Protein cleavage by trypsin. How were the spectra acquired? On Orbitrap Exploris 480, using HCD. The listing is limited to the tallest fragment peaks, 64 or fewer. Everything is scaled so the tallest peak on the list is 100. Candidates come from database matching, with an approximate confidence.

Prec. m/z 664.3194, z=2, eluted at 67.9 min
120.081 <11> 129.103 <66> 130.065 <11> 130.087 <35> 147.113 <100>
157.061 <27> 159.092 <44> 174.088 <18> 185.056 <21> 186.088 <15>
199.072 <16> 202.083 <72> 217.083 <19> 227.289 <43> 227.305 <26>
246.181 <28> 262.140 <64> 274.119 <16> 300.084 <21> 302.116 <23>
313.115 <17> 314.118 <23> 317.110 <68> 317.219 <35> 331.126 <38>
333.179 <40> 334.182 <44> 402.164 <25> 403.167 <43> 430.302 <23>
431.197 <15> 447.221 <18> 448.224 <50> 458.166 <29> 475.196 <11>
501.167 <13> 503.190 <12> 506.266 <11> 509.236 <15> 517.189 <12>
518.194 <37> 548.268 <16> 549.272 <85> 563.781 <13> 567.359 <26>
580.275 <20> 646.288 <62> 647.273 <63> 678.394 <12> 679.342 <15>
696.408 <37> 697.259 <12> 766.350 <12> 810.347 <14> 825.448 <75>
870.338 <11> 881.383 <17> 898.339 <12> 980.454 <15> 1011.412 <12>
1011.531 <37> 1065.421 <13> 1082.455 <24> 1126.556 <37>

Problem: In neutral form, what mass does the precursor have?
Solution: Evaluating 2 × (m/z − 1.00728) gives 1326.624 Da.

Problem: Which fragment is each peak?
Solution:
129.103 → y1-H2O
130.087 → y1-NH3
147.113 → y1
159.092 → imm(W)
174.088 → a2
185.056 → b2-NH3
202.083 → b2
246.181 → y2
274.119 → int(DW-CO)
300.084 → b3-NH3
302.116 → int(DW)
317.110 → b3
317.219 → y3
430.302 → y4
475.196 → a4
503.190 → b4
506.266 → y8++
509.236 → int(EEHL)
563.781 → y9++
567.359 → y5
678.394 → y6-H2O
696.408 → y6
825.448 → y7
870.338 → a7
898.339 → b7
1011.412 → b8
1011.531 → y8
1065.421 → b9-NH3
1082.455 → b9
1126.556 → y9

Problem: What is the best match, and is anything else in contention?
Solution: SNDWEEHLAVK
Certainty: secure, 99%

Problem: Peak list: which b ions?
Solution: b2, b3, b4, b7, b8 and b9.

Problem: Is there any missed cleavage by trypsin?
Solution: Zero missed sites.